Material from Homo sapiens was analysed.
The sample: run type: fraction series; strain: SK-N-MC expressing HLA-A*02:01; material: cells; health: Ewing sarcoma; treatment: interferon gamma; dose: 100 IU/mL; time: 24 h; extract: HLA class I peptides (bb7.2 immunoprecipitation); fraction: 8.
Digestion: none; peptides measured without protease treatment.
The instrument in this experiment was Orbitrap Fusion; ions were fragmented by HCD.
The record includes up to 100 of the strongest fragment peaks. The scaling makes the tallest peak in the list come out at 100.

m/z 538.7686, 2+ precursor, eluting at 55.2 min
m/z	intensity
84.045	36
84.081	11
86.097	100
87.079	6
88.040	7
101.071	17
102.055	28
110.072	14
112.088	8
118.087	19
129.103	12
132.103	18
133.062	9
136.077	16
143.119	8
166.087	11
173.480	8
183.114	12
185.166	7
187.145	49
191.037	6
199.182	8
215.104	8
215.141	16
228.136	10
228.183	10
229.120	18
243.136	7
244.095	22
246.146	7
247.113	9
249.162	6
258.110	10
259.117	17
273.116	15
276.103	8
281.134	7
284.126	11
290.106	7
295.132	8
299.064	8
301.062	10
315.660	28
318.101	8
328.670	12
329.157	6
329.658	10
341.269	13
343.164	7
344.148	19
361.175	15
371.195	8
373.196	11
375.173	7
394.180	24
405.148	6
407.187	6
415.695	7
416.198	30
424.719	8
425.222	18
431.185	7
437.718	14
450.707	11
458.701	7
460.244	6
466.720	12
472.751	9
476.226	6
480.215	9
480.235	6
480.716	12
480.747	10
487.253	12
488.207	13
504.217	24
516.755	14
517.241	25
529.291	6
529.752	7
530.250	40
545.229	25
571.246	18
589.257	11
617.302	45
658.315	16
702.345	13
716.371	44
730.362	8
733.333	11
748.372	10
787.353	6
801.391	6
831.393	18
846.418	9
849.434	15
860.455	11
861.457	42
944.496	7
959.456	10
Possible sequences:
1. VM(+15.99)QEIVDQV (confidence 99%)
Elemental formula: C45H77N11O17S
Error: +0.6 ppm
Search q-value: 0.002
Species: Homo sapiens
Measured neutral mass: 1075.523 Da
Residues whose order the peaks leave open: V1-M2
Peaks accounted for: 84.045 (Imm-E-18); 86.097 (Imm-L/I); 88.040 (Imm-D); 101.071 (Imm-Q); 102.055 (Imm-E); 118.087 (y1); 183.114 (b2-64); 228.136 (y2-18); 229.120 (y2-17); 246.146 (y2); 247.113 (b2); 343.164 (y3-18); 344.148 (y3-17); 361.175 (y3); 371.195 (int(QEI)); 375.173 (b3); 405.148 (int(M(+15.99)QE)); 460.244 (y4); 504.217 (b4); 617.302 (b5); 716.371 (b6); 831.393 (b7); 959.456 (b8)